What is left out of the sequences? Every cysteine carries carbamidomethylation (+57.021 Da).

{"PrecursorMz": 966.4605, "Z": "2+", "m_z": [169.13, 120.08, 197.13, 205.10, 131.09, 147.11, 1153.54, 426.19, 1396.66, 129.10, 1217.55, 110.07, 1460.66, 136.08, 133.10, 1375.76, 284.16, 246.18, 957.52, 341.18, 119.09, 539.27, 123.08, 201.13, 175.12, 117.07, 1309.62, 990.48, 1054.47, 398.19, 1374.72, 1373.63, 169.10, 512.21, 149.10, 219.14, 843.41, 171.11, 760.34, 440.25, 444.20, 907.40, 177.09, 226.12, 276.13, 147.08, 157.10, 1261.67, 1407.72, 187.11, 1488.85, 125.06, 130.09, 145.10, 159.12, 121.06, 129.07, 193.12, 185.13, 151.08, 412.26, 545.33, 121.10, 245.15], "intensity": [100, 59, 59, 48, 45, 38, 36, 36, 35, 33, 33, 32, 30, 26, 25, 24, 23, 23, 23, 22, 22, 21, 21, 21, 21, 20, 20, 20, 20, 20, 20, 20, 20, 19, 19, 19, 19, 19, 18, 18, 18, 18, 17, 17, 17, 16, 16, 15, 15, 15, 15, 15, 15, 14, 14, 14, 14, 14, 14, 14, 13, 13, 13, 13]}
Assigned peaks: 147.11 -> y1, 512.21 -> y4, 760.34 -> y6, 907.40 -> y7, 1054.47 -> y8, 1217.55 -> y9, 1373.63 -> y11, 1460.66 -> y12, 205.10 -> b2, 276.13 -> b3, 129.10 -> y1-H2O, 130.09 -> y1-NH3, 1153.54 -> y9-CH4SO, 1396.66 -> y12-CH4SO, 226.12 -> GAP internal, 284.16 -> PVS internal, 341.18 -> PVSG internal, 440.25 -> PVSGV internal, 120.08 -> Imm-F, 136.08 -> Imm-Y
Interpretation: FGAPVSGVYFFTFSM[+15.9949]MK, 50%; FGAPVSGVYFFTFSMM[+15.9949]K, 45%
The site of the modification is ambiguous.
From protein: Complement C1q tumor necrosis factor-related protein 3 (C1QTNF3, Q9BXJ4) | Residues: 155-171 | Protein's organism: Homo sapiens | Measured neutral mass: 1930.906 Da

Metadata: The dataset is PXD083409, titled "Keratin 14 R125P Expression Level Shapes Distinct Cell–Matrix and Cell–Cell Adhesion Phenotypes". Origin (species): Homo sapiens. Conditions of this sample: material: integrin adhesion complexes from keratinocytes; time: 72 h culture; extract: DTBP-crosslinked integrin adhesion complex isolation, in-gel trypsin digestion. Protease: trypsin. What were the spectra measured on? Q Exactive HF.